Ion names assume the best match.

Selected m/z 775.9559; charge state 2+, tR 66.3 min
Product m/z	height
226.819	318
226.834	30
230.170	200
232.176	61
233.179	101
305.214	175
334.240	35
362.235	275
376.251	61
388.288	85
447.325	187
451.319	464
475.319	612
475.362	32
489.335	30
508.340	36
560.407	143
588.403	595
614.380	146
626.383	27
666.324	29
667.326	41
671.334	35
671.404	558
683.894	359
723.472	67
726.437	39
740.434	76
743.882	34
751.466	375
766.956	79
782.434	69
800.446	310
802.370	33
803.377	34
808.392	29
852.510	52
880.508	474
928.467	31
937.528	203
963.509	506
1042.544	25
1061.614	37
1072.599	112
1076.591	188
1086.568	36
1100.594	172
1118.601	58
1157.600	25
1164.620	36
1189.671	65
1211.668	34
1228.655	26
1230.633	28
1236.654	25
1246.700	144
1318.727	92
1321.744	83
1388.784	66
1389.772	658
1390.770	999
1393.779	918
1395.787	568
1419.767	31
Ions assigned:
451.319: y1 +K[TMTpro]
614.380: y2 +Y
671.404: y3 +G
800.446: y4 +E
963.509: y5 +Y
1076.591: y6 +I
1189.671: y7 +L
362.235: b1 +[TMTpro]-G
475.319: b2 +L
588.403: b3 +I
751.466: b4 +Y
880.508: b5 +E
937.528: b6 +G
1100.594: b7 +Y
782.434: y4-H2O
334.240: a1
447.325: a2
560.407: a3
723.472: a4
852.510: a5
1072.599: a7
766.956: prec-H2O^2
305.214: cleaved tag
Candidate sequences: {"[TMTpro]-GLIYEGYK[TMTpro]": "high, 99%"}
PTMs: a TMTpro tag on the N-terminus and a TMTpro tag on K8
Intensity explained: 51%
Bonds covered: 7 of 7
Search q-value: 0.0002
Source protein: Isoleucine--tRNA ligase (ileS, Q6MKX0)
Observed mass: 1549.897 Da
Order taken from the database: none

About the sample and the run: This one is from Bdellovibrio bacteriovorus HD100. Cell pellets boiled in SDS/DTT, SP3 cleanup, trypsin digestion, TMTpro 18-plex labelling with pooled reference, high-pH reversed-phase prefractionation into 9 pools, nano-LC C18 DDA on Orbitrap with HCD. Experimental condition: strain: HD100 and K-12 MG1655; material: cell pellet; genotype: wild type; medium: Ca/HEPES buffer. The proteins were cleaved with trypsin. Instrument used: Orbitrap Fusion Lumos.